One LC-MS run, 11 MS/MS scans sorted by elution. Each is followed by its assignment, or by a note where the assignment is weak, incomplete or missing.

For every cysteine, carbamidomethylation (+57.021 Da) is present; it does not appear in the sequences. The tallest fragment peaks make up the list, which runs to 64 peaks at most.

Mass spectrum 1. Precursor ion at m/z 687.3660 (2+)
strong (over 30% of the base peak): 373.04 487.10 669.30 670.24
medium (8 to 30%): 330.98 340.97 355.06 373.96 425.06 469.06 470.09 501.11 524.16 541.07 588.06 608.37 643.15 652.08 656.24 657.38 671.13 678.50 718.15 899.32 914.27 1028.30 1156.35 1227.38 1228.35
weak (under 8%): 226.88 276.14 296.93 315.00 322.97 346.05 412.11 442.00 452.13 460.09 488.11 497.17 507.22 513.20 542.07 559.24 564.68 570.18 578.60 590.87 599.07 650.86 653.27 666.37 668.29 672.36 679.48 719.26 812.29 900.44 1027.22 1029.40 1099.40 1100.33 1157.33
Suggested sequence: ASSTQSRPVNAGAK (0.99)
Fragment annotation: 346.05: y4 | 442.00: y5-H2O | 460.09: y5 | 541.07: y6-H2O or b11-H2O++ | 559.24: y6 | 564.68: y11++ | 608.37: y12++ | 656.24: y7 | 657.38: y7 isotope | 678.50: prec-H2O++ | 718.15: b7 | 719.26: b7 isotope | 812.29: y8 | 899.32: y9 | 900.44: y9 isotope | 914.27: b9 | 1028.30: b10 | 1029.40: b10 isotope | 1099.40: b11 | 1100.33: b11 isotope | 1156.35: b12 | 1157.33: b12 isotope | 1227.38: b13 | 1228.35: b13 isotope

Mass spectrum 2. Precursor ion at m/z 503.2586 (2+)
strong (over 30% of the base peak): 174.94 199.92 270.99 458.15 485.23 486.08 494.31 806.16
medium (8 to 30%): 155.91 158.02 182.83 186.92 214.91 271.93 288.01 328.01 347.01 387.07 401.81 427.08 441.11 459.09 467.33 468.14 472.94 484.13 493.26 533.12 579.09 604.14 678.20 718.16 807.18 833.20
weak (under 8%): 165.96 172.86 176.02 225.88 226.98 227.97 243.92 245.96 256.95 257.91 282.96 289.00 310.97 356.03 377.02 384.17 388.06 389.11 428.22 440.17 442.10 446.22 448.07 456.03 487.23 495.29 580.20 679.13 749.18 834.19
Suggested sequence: AQGAVMATEK (0.99)
Fragment annotation: 182.83: b2-NH3 | 199.92: b2 | 256.95: b3 | 310.97: b4-NH3 | 328.01: b4 | 377.02: y3 | 427.08: b5 | 428.22: b5 isotope | 448.07: y4 | 494.31: prec-H2O++ | 579.09: y5 | 580.20: y5 isotope | 678.20: y6 | 679.13: y6 isotope | 749.18: y7 | 806.16: y8 | 807.18: y8 isotope

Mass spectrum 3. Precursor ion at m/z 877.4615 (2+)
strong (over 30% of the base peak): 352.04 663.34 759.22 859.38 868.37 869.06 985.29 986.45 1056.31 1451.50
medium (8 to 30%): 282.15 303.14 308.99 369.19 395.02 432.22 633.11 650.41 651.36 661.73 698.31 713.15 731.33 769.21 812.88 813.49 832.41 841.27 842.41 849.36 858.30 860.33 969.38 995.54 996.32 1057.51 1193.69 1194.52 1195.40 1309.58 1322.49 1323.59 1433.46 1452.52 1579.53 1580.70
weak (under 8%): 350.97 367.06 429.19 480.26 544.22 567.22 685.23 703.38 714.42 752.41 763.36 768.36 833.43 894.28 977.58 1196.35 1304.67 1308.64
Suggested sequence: EVAEIRAPEVVEEQR (0.99)
Fragment annotation: 282.15: b3-H2O | 303.14: y2 | 429.19: b4 | 432.22: y3 | 544.22: y4-NH3 | 661.73: b12++ | 663.34: y11++ | 698.31: b6 | 752.41: b7-NH3 | 759.22: y6 | 763.36: y13++ | 769.21: b7 | 812.88: y14++ | 849.36: b8-NH3 | 868.37: prec-H2O++ | 985.29: y8 | 986.45: y8 isotope | 995.54: b9 | 1056.31: y9 | 1193.69: b11 | 1194.52: y10-H2O | 1195.40: y10-NH3 | 1196.35: y10-NH3 isotope | 1304.67: b12-H2O | 1308.64: y11-NH3 | 1322.49: b12 | 1323.59: b12 isotope | 1433.46: b13-H2O | 1451.50: b13 | 1452.52: b13 isotope | 1579.53: b14 | 1580.70: b14 isotope

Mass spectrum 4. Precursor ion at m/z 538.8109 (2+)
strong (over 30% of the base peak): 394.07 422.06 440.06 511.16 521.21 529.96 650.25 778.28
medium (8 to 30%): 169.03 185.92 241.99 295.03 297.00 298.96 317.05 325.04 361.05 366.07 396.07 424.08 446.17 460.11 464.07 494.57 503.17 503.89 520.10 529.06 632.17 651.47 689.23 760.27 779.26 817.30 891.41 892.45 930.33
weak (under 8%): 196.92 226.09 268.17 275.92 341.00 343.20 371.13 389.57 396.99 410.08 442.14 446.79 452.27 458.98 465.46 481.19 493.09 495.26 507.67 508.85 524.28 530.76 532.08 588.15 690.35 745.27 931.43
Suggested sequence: ANLKDAFGIK (0.99)
Fragment annotation: 169.03: b2-NH3 | 185.92: b2 | 241.99: y2-H2O | 268.17: y5++ | 298.96: b3 | 317.05: y3 | 389.57: y7++ | 410.08: b4-NH3 | 446.17: y4-H2O or y8++ | 464.07: y4 | 503.17: y9++ | 524.28: b5-H2O | 529.96: prec-H2O++ | 632.17: y6-H2O | 650.25: y6 | 760.27: b7 | 778.28: y7 | 779.26: y7 isotope | 817.30: b8 | 891.41: y8 | 892.45: y8 isotope | 930.33: b9 | 931.43: b9 isotope

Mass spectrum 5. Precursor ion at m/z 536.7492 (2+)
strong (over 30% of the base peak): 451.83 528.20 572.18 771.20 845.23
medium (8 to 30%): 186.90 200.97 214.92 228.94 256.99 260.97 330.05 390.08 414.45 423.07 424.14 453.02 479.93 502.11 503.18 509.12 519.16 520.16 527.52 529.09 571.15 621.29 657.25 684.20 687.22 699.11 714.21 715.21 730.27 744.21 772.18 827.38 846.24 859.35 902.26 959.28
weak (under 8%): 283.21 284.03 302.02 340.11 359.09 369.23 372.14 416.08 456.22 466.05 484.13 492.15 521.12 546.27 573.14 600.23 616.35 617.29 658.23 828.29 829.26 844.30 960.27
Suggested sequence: LGMGGGFYDR (0.99)
Fragment annotation: 284.03: b3-H2O | 302.02: b3 | 359.09: b4 | 416.08: b5 | 451.83: y8++ | 527.52: prec-H2O++ | 600.23: y4 | 657.25: y5 | 658.23: y5 isotope | 714.21: y6 | 715.21: y6 isotope | 771.20: y7 | 772.18: y7 isotope | 902.26: y8 | 959.28: y9 | 960.27: y9 isotope

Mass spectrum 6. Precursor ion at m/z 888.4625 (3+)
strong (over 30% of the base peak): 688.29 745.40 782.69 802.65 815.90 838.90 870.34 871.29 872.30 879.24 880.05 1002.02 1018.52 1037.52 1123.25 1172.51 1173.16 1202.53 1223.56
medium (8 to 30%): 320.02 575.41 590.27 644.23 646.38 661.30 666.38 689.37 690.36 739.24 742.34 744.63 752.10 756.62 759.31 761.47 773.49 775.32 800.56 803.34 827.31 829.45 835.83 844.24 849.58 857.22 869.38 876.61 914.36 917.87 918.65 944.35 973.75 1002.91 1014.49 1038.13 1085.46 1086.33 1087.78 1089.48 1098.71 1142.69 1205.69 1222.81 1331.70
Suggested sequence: SLDEGQKVSFTIESGAKGPAAGNVTSL (0.90)
Fragment annotation: 320.02: y3 | 590.27: y6 | 661.30: y7 | 761.47: b14++ | 829.45: y9 | 869.38: y10-NH3 | 917.87: b18++ | 944.35: b9 | 1002.02: b20++ | 1014.49: y11 | 1037.52: b21++ | 1085.46: y12 | 1123.25: b23++ | 1142.69: y13 | 1172.51: b24++ | 1223.56: b25++

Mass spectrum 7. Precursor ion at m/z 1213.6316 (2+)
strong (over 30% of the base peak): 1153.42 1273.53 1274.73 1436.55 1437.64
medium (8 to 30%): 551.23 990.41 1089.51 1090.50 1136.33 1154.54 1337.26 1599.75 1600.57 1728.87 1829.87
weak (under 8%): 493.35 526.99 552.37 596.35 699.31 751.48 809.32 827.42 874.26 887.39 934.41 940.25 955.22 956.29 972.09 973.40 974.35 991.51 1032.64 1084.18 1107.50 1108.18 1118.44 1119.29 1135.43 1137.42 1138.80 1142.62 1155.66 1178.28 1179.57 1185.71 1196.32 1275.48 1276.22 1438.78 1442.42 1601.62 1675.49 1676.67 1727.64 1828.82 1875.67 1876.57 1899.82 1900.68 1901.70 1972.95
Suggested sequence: NVNQAATQYYPSPQITVYLQK (0.99)
Fragment annotation: 551.23: y4 | 552.37: y4 isotope | 699.31: b7 | 751.48: y6 | 809.32: b8-H2O | 827.42: b8 | 973.40: b9-NH3 | 990.41: b9 | 991.51: b9 isotope | 1089.51: y9 | 1135.43: b10-H2O | 1136.33: b10-NH3 | 1137.42: b10-NH3 isotope | 1153.42: b10 | 1154.54: b10 isotope | 1273.53: y11 | 1436.55: y12 | 1437.64: y12 isotope | 1599.75: y13 | 1600.57: y13 isotope | 1828.82: y15 | 1875.67: b17 | 1876.57: b17 isotope | 1899.82: y16 | 1900.68: y16 isotope

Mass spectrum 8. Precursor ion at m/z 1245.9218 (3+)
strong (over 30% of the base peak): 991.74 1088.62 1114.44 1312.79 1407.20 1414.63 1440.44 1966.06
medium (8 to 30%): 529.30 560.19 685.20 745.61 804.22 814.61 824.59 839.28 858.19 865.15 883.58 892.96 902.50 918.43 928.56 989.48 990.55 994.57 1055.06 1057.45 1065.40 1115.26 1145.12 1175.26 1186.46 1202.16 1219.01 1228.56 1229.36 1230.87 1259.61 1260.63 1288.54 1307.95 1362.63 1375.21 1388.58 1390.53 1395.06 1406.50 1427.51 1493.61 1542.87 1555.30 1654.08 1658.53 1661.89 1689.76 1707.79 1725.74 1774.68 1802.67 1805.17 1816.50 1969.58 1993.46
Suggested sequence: TPADTGDSIGVVFANGAIMDGEETQGNVGGDTTAAQIR (0.60)
Fragment annotation: 858.19: b9 | 902.50: y18++ | 989.48: y10 | 1088.62: y11 | 1175.26: b24++ | 1259.61: y13 | 1260.63: b13

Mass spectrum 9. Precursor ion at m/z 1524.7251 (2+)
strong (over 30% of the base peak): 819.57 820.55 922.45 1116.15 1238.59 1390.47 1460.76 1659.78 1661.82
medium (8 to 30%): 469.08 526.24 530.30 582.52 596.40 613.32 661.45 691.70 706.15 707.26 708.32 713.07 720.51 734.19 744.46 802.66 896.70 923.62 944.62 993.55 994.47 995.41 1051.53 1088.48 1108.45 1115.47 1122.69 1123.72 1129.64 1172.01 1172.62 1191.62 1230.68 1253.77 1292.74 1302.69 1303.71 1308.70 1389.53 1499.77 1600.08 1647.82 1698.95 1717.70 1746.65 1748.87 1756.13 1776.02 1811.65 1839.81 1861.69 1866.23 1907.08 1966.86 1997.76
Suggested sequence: GYQLIMLPPECSPPLDDAETTAAWMNK (0.90)
Fragment annotation: 706.15: b6 | 720.51: y6 | 819.57: b7 | 820.55: b7 isotope | 922.45: y8 | 923.62: y8 isotope | 995.41: b9-H2O | 1051.53: y9 | 1115.47: y20++ | 1122.69: y10 | 1123.72: y10 isotope | 1172.01: y21++ | 1302.69: b11 | 1303.71: b11 isotope | 1389.53: b12 | 1659.78: y15 | 1746.65: y16 | 1907.08: y17 | 1997.76: b18

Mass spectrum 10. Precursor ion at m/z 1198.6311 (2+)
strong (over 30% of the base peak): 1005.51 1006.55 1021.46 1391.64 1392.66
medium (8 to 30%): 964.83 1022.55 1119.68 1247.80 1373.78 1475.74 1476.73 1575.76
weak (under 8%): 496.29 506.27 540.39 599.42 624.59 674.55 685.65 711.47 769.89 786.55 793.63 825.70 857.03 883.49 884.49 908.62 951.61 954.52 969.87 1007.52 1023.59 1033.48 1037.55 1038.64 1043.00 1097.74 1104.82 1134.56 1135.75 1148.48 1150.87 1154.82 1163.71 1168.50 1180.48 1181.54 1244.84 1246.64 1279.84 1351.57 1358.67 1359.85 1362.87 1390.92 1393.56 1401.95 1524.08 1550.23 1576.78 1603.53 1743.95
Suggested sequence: [Gln->pyro-Glu]-QALTEQGYYLQLPPPPEDLLK (0.90)
Fragment annotation: 599.42: y5-H2O | 711.47: b7 | 908.62: y8 | 1005.51: y9 | 1037.55: b9 | 1038.64: b9 isotope | 1246.64: y11 | 1373.78: b12-H2O | 1391.64: b12

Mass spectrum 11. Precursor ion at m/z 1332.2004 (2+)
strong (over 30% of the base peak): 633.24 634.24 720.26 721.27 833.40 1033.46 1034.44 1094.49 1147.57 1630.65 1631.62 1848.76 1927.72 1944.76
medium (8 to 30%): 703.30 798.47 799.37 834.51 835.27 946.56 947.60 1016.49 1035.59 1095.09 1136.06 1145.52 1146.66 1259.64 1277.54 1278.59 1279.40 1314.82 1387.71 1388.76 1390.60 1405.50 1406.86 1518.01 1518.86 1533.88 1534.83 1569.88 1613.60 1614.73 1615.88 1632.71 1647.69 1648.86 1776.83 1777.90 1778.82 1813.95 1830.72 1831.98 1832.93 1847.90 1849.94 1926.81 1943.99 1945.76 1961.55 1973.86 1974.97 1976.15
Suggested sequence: VLYTPEIAENQQMISLLSPFQNK (0.99)
Fragment annotation: 633.24: y5 | 634.24: y5 isotope | 703.30: b6 | 720.26: y6 | 721.27: y6 isotope | 798.47: b7-H2O | 833.40: y7 | 834.51: y7 isotope | 946.56: y8 | 947.60: y8 isotope | 1016.49: b9 | 1033.46: y9 | 1094.49: y19++ | 1146.66: y10 | 1259.64: y11-H2O | 1277.54: y11 | 1387.71: y12-H2O | 1388.76: y12-H2O isotope | 1405.50: y12 | 1533.88: y13 | 1534.83: y13 isotope | 1613.60: b14-NH3 | 1630.65: b14 | 1647.69: y14 | 1648.86: y14 isotope | 1776.83: y15 | 1813.95: b16-NH3 | 1830.72: b16 or y16-NH3 | 1847.90: y16 | 1926.81: b17-NH3 | 1943.99: b17

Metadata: The origin of the sample is Escherichia coli. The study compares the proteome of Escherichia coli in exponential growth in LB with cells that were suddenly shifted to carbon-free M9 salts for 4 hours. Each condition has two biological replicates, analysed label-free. The digesting enzyme was trypsin. Data were collected with CID fragmentation on LTQ Orbitrap Elite. Fragment masses are of low resolution, good to about 0.5 m/z.